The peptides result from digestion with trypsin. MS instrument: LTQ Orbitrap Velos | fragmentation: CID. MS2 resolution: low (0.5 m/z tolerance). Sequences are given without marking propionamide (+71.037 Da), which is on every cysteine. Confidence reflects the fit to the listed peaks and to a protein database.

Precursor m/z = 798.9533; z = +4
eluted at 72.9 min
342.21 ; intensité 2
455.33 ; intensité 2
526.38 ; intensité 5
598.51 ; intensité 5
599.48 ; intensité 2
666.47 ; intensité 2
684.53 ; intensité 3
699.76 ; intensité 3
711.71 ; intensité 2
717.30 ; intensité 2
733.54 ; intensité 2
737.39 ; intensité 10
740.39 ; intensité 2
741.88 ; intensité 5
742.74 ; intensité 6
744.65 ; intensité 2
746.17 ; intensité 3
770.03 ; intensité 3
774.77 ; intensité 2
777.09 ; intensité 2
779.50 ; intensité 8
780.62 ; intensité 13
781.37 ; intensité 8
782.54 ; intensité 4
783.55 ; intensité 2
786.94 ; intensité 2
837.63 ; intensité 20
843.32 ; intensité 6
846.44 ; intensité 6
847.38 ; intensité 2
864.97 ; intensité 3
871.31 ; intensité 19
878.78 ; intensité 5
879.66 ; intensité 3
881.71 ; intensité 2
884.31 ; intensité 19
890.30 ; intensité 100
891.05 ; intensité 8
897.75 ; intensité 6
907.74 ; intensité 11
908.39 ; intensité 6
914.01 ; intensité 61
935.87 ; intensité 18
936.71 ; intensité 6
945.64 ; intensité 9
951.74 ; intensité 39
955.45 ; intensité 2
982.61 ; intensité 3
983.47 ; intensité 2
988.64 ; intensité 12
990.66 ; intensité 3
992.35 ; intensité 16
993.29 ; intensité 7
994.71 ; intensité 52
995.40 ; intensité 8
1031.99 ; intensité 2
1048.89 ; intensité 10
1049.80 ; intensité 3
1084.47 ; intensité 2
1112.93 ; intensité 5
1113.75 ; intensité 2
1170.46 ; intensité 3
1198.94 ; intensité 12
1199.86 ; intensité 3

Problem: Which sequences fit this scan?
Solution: VLELAGTIGDGALINASNPKDFDVAIPIIKK - confident, 99%

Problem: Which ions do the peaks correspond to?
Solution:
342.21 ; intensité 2 b3
455.33 ; intensité 2 b4
526.38 ; intensité 5 b5
598.51 ; intensité 5 y5
599.48 ; intensité 2 y5 13C
666.47 ; intensité 2 b7-H2O
684.53 ; intensité 3 b7
699.76 ; intensité 3 unknown
711.71 ; intensité 2 unknown
717.30 ; intensité 2 unknown
733.54 ; intensité 2 unknown
737.39 ; intensité 10 unknown
740.39 ; intensité 2 unknown
741.88 ; intensité 5 unknown
742.74 ; intensité 6 unknown
744.65 ; intensité 2 unknown
746.17 ; intensité 3 unknown
770.03 ; intensité 3 unknown
774.77 ; intensité 2 unknown
777.09 ; intensité 2 unknown
779.50 ; intensité 8 b8-H2O
780.62 ; intensité 13 y22+++
781.37 ; intensité 8 unknown
782.54 ; intensité 4 unknown
783.55 ; intensité 2 unknown
786.94 ; intensité 2 unknown
837.63 ; intensité 20 unknown
843.32 ; intensité 6 unknown
846.44 ; intensité 6 unknown
847.38 ; intensité 2 unknown
864.97 ; intensité 3 unknown
871.31 ; intensité 19 y25+++
878.78 ; intensité 5 y16++
879.66 ; intensité 3 unknown
881.71 ; intensité 2 y8
884.31 ; intensité 19 unknown
890.30 ; intensité 100 y26+++
891.05 ; intensité 8 unknown
897.75 ; intensité 6 unknown
907.74 ; intensité 11 y27-H2O+++
908.39 ; intensité 6 unknown
914.01 ; intensité 61 unknown
935.87 ; intensité 18 y17++
936.71 ; intensité 6 unknown
945.64 ; intensité 9 unknown
951.74 ; intensité 39 unknown
955.45 ; intensité 2 unknown
982.61 ; intensité 3 unknown
983.47 ; intensité 2 unknown
988.64 ; intensité 12 unknown
990.66 ; intensité 3 unknown
992.35 ; intensité 16 y18++
993.29 ; intensité 7 unknown
994.71 ; intensité 52 y29+++
995.40 ; intensité 8 unknown
1031.99 ; intensité 2 unknown
1048.89 ; intensité 10 y19++
1049.80 ; intensité 3 unknown
1084.47 ; intensité 2 unknown
1112.93 ; intensité 5 y21++
1113.75 ; intensité 2 unknown
1170.46 ; intensité 3 unknown
1198.94 ; intensité 12 y23++
1199.86 ; intensité 3 unknown

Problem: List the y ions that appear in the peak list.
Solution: y5, y8, y16, y17, y18, y19, y21, y22, y23, y25, y26 and y29.